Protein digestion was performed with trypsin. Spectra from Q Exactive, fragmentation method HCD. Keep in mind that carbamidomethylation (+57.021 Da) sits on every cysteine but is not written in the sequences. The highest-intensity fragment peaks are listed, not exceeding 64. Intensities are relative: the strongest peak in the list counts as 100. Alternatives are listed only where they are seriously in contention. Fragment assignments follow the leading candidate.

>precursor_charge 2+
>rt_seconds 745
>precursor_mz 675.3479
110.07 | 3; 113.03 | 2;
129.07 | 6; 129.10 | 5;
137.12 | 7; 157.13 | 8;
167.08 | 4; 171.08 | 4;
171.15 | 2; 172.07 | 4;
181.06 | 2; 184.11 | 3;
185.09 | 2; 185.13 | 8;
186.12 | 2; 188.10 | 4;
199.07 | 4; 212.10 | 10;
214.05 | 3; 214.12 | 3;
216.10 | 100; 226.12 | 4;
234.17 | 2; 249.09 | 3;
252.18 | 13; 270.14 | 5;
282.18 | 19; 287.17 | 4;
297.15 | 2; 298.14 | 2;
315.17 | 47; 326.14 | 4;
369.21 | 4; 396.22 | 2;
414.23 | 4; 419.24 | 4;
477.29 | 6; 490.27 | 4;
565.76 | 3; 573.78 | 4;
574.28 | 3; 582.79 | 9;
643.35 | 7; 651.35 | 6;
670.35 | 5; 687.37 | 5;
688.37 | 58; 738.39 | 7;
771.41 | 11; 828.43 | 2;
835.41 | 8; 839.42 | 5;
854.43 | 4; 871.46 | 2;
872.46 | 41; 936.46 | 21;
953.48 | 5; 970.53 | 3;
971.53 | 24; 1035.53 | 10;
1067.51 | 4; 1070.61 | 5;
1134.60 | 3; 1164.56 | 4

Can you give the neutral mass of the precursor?
Multiplying (m/z − 1.00728) by 2 gives a neutral mass of 1348.681 Da.

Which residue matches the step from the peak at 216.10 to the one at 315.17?
That is a gap of 99.07, so it matches valine (V) (residue mass 99.07).

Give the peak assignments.
mz,ion
185.13,y1 +R(+10)
282.18,y2 +P
419.24,y3 +H
490.27,y4 +A
688.37,y6 +PT
835.41,y7 +M(ox)
936.46,y8 +T
1035.53,y9 +V
1134.60,y10 +V
216.10,b2 +TN
315.17,b3 +V
414.23,b4 +V
771.41,y7-64
872.46,y8-64
971.53,y9-64
199.07,b2-17
297.15,b3-18
298.14,b3-17
396.22,b4-18
574.28,b11-18^2+
188.10,a2
287.17,a3
643.35,prec-64^2+
186.12,int. NV-28
214.12,int. NV
249.09,int. TM(ox)
270.14,int. PTA
110.07,imm. H

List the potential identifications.
TNVVTM(ox)PTAHPR(+10)
Confidence: 99%

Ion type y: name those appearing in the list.
y1, y2, y3, y4, y6, y7, y8, y9 and y10.

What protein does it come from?
Treacle protein (TCOF1, Q13428), residues 1019 to 1030.

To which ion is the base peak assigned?
The identity of the m/z 216.10 peak is b2: the first 2 residues (TN), charge 1+.